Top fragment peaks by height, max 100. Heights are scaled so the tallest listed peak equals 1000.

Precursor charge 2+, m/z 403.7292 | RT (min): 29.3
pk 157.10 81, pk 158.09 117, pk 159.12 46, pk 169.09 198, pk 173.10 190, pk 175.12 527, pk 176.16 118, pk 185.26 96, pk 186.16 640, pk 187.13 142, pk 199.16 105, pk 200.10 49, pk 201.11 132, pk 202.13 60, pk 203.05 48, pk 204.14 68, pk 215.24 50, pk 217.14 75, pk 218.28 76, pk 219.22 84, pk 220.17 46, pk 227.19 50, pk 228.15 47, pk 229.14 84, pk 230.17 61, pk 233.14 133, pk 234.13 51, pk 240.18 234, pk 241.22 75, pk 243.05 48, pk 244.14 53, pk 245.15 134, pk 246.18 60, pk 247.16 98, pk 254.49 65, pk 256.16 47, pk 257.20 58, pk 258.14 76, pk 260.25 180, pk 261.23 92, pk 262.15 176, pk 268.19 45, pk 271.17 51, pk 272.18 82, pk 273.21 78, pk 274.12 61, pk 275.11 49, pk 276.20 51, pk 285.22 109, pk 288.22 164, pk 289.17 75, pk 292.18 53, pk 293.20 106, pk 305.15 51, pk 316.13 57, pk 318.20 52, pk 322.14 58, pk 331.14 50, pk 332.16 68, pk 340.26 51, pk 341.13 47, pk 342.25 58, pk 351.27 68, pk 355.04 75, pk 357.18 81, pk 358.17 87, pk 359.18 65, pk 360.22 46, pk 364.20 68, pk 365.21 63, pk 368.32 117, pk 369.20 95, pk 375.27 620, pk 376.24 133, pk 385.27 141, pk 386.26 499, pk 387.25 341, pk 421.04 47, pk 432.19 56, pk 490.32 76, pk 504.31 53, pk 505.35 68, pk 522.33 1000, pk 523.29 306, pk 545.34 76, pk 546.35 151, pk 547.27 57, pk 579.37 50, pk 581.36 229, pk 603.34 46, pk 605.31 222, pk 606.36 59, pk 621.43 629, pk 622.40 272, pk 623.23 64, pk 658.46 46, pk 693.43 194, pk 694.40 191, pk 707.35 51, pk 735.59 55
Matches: {"ANVFLSR": "99%"}
Monoisotopic mass: 805.4446 Da
Bond coverage: 6 of 6
Measured neutral mass: 805.444 Da
Peak labels: 157.10 = y1-H2O, 158.09 = a2 or y1-NH3, 169.09 = b2-NH3, 175.12 = y1, 186.16 = b2, 244.14 = y2-H2O, 245.15 = y2-NH3, 257.20 = a3, 262.15 = y2, 268.19 = b3-NH3, 285.22 = b3, 368.32 = y6^2, 375.27 = y3, 376.24 = y3 M+1, 432.19 = b4, 504.31 = y4-H2O, 505.35 = y4-NH3, 522.33 = y4, 523.29 = y4 M+1, 545.34 = b5, 621.43 = y5, 622.40 = y5 M+1

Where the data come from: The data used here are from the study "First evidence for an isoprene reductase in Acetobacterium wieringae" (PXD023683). Recorded for this sample: organism: enrichment culture (Acetobacterium wieringae and Comamonas sp.); material: cells; medium: H2/bicarbonate minimal medium; treatment: no isoprene; time: 10 days. The enzyme used for digestion was trypsin. Acquired on Orbitrap Fusion Lumos with HCD. The fragment scans are low resolution (about ±0.5 m/z).